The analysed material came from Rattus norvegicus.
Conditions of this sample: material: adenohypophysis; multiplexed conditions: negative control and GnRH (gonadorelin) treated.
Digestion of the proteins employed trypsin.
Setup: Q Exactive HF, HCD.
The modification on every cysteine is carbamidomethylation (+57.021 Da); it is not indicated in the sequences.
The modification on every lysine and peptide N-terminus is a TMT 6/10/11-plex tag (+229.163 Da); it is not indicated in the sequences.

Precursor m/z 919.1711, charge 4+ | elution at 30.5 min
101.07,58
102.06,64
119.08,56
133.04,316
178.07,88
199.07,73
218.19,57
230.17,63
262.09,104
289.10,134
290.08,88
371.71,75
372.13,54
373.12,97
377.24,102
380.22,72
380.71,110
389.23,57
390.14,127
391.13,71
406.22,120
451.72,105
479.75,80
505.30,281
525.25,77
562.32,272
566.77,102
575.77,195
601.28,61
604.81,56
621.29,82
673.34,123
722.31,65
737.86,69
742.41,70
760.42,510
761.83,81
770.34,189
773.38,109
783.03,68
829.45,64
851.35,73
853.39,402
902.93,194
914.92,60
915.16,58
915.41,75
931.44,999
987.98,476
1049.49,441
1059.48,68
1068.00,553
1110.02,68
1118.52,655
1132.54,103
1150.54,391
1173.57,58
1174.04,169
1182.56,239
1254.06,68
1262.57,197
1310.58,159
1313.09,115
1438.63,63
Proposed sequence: FQGPTCETCQTCLGVCAEHKECVQCR
Confidence: 99%
Other possibilities: none close
Modifications: only the fixed ones; Chemical formula: C143[13C]8H243N43[15N]2O49S6; Calculated monoisotopic mass: 3672.6440 Da; Precursor mass error: +3.1 ppm; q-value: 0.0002; Protein's organism: Rattus norvegicus; Observed mass: 3672.655 Da; Residues the ladder does not order: P4-T5, C6-E7, C22-R26
Peak assignments: 101.07 Imm-Q, 102.06 Imm-E, 133.04 Imm-C(cam), 230.17 whole tag, 262.09 int TC, 289.10 int CQ, 290.08 int CE, 372.13 int TCQ-H2O, 373.12 int TCE-H2O, 377.24 b1, 390.14 int TCQ, 391.13 int TCE, 505.30 b2, 562.32 b3, 604.81 y7 2+, 621.29 y13 3+, 673.34 y8 2+, 722.31 y5, 737.86 y9 2+, 742.41 b5-H2O, 760.42 b5, 773.38 y10 2+, 851.35 y6, 853.39 y11 2+, 902.93 y12 2+, 914.92 precursor-NH3 4+, 915.16 precursor-NH3 4+ iso1, 915.41 precursor-NH3 4+ iso2, 931.44 y13 2+, 987.98 y14 2+, 1049.49 b7, 1059.48 y15-NH3 2+, 1068.00 y15 2+, 1118.52 y16 2+, 1132.54 b8-H2O, 1150.54 b8, 1174.04 y17-NH3 2+, 1182.56 y17 2+, 1254.06 y18-NH3 2+, 1262.57 y18 2+, 1310.58 b9, 1313.09 y19 2+, 1438.63 b10